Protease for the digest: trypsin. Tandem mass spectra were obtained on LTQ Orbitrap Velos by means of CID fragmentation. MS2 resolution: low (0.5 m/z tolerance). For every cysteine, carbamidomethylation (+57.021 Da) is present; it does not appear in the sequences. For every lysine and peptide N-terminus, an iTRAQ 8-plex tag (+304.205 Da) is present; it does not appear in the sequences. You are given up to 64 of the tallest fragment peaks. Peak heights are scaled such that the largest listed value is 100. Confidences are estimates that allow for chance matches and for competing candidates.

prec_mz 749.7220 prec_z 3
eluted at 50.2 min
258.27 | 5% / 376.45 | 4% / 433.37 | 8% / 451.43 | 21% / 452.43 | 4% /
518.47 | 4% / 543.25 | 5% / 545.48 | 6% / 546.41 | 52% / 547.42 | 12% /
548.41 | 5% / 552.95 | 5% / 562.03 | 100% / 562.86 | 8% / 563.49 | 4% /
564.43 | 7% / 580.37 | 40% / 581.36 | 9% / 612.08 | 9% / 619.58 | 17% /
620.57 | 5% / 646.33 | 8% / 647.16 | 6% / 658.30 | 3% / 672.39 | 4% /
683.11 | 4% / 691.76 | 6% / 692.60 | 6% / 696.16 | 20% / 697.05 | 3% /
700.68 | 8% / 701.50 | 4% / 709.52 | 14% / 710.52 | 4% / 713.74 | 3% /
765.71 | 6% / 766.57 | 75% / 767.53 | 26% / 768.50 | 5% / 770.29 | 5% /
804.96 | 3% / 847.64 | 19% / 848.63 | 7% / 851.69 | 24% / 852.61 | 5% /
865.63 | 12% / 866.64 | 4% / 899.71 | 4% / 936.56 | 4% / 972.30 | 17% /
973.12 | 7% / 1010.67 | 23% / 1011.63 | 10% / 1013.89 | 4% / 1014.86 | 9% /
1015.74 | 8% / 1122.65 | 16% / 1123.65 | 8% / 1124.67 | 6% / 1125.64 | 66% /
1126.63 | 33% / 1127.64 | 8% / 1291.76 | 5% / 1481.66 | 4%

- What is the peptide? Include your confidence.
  {"AGLPGFYDPCVGEEK": "near certain"}

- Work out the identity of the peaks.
  m/z 376.45: b1
m/z 433.37: b2 or y1-H2O
m/z 451.43: y1
m/z 452.43: y1+i
m/z 518.47: a3
m/z 546.41: b3
m/z 547.42: b3+i
m/z 552.95: y7-H2O^2
m/z 562.03: y7^2
m/z 580.37: y2
m/z 581.36: y2+i
m/z 612.08: b9^2
m/z 619.58: y8^2
m/z 683.11: b10-H2O^2
m/z 709.52: y3
m/z 710.52: y3+i
m/z 766.57: y4
m/z 767.53: y4+i
m/z 847.64: b6
m/z 851.69: y12^2
m/z 865.63: y5
m/z 866.64: y5+i
m/z 936.56: y14^2
m/z 1010.67: b7
m/z 1011.63: b7+i
m/z 1122.65: y7
m/z 1123.65: y7+i
m/z 1125.64: b8
m/z 1126.63: b8+i

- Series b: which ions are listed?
  b1, b3, b6, b7, b8 and b9.